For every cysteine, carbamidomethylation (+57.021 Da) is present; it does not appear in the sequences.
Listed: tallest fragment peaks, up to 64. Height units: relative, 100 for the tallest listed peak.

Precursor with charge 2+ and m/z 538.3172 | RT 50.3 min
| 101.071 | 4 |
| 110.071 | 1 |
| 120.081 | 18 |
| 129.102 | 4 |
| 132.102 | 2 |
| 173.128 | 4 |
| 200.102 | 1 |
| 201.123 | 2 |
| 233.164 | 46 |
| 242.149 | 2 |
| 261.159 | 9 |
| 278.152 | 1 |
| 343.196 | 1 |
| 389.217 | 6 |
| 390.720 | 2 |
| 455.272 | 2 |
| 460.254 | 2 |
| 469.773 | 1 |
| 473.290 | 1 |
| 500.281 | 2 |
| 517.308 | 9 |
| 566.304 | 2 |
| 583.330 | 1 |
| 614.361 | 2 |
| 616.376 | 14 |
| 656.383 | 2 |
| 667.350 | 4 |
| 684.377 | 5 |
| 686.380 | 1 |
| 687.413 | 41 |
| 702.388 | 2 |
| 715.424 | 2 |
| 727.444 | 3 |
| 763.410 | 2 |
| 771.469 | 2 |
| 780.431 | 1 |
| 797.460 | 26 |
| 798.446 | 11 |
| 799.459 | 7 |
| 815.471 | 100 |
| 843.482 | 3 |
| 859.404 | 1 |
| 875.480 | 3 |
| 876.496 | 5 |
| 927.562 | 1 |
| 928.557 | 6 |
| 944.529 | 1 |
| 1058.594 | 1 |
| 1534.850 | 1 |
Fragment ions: 132.102 is y1, 517.308 is y4, 616.376 is y5, 687.413 is y6, 815.471 is y7, 928.557 is y8, 261.159 is b2, 389.217 is b3, 460.254 is b4, 715.424 is b6, 843.482 is b7, 944.529 is b8, 343.196 is y3-H2O, 500.281 is y4-NH3, 797.460 is y7-H2O, 798.446 is y7-NH3, 233.164 is a2, 200.102 is QA internal, 242.149 is IQ internal, 455.272 is QAVR internal, 101.071 is immonium Q, 120.081 is immonium F
Interpretation: FIQAVRQTL
Estimated confidence: firm, 99%
Elemental formula: C49H82N14O13; Monoisotopic mass: 1074.6186 Da; Precursor error: +1.2 ppm; Intensity explained: 83%; Cleavages seen: 8 of 8; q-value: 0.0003
Further peaks fit a co-eluting peptide: SLIDRTIKM (2+), giving 201.123 is b2, 278.152 is y2, 686.380 is b6, 763.410 is y6, 876.496 is y7, 927.562 is b8

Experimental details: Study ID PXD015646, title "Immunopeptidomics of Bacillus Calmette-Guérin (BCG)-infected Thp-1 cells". Sample conditions: organism: Homo sapiens infected with Mycobacterium bovis BCG; strain: THP-1; material: macrophage-like cells (PMA-differentiated); treatment: infection with BCG-GFP; extract: HLA class I-bound peptides (W6/32 immunoprecipitation); fraction: pooled odd HPLC fractions. Protease digestion: not performed. Instrument = Orbitrap Fusion Lumos.